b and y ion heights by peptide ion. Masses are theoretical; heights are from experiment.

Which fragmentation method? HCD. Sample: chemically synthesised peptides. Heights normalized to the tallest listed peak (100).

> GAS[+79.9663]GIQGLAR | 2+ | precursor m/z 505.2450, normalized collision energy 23
129.066 = 5 (b2)
175.119 = 8 (y1)
246.156 = 19 (y2)
272.664 = 1 (y5²⁺)
296.064 = 9 (b3)
353.086 = 3 (b4)
359.240 = 4 (y3)
416.262 = 51 (y4)
441.216 = 8 (y8²⁺)
466.170 = 12 (b5)
476.734 = 2 (y9²⁺)
544.320 = 100 (y5)
594.228 = 4 (b6)
657.404 = 10 (y6)
714.426 = 17 (y7)
764.334 = 2 (b8)
881.424 = 6 (y8)

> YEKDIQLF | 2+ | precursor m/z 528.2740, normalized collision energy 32
166.086 = 100 (y1)
279.170 = 31 (y2)
293.113 = 15 (b2)
536.235 = 27 (b4)
649.319 = 23 (b5)
777.378 = 64 (b6)
890.462 = 13 (b7)

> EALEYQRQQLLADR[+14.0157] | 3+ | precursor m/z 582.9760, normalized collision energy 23
189.135 = 3 (y1)
201.087 = 15 (b2)
244.645 = 2 (y4²⁺)
301.187 = 2 (y5²⁺)
304.162 = 2 (y2)
314.171 = 5 (b3)
375.199 = 14 (y3)
443.214 = 4 (b4)
488.283 = 30 (y4)
507.296 = 26 (y8²⁺)
509.751 = 2 (b8²⁺)
571.325 = 44 (y9²⁺)
573.781 = 6 (b9²⁺)
601.367 = 16 (y5)
630.323 = 4 (b10²⁺)
652.857 = 100 (y10²⁺)
717.378 = 68 (y11²⁺)
729.425 = 5 (y6)
773.920 = 47 (y12²⁺)
809.439 = 5 (y13²⁺)
857.484 = 3 (y7)

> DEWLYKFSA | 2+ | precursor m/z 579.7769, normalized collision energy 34
177.087 = 41 (y2)
245.077 = 79 (b2)
324.155 = 19 (y3)
431.156 = 77 (b3)
452.250 = 78 (y4)
457.742 = 4 (y7²⁺)
544.240 = 22 (b4)
615.314 = 100 (y5)
707.304 = 5 (b5)
728.398 = 47 (y6)
914.477 = 17 (y7)
982.467 = 8 (b7)
1069.499 = 2 (b8)

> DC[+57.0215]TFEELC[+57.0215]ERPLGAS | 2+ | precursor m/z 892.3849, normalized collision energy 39
106.050 = 5 (y1)
177.087 = 7 (y2)
276.065 = 76 (b2)
377.113 = 27 (b3)
444.245 = 42 (y5)
600.346 = 48 (y6)
729.389 = 28 (y7)
889.420 = 100 (y8)
1002.504 = 72 (y9)
1131.546 = 58 (y10)
1260.589 = 44 (y11)
1407.657 = 17 (y12)

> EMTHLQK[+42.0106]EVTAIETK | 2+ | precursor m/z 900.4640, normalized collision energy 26
147.113 = 7 (y1)
248.160 = 55 (y2)
377.203 = 53 (y3)
490.287 = 34 (y4)
499.197 = 43 (b4)
561.324 = 10 (y5)
612.281 = 54 (b5)
620.306 = 11 (b10²⁺)
662.372 = 35 (y6)
719.899 = 100 (y12²⁺)
740.340 = 28 (b6)
761.440 = 9 (y7)
770.422 = 70 (y13²⁺)
890.483 = 13 (y8)
910.445 = 28 (b7)
1039.488 = 14 (b8)
1060.589 = 33 (y9)
1138.556 = 37 (b9)
1188.647 = 87 (y10)
1301.731 = 51 (y11)
1310.641 = 22 (b11)
1423.725 = 39 (b12)
1438.790 = 8 (y12)
1552.768 = 27 (b13)

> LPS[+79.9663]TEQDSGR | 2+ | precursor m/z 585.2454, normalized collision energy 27
175.119 = 1 (y1)
211.144 = 8 (b2)
232.140 = 1 (y2)
319.172 = 12 (y3)
378.142 = 3 (b3)
434.199 = 5 (y4)
528.703 = 100 (y9²⁺)
562.258 = 10 (y5)
608.233 = 2 (b5)
691.301 = 6 (y6)
736.291 = 2 (b6)
792.348 = 8 (y7)
851.318 = 6 (b7)
959.347 = 12 (y8)
1056.399 = 2 (y9)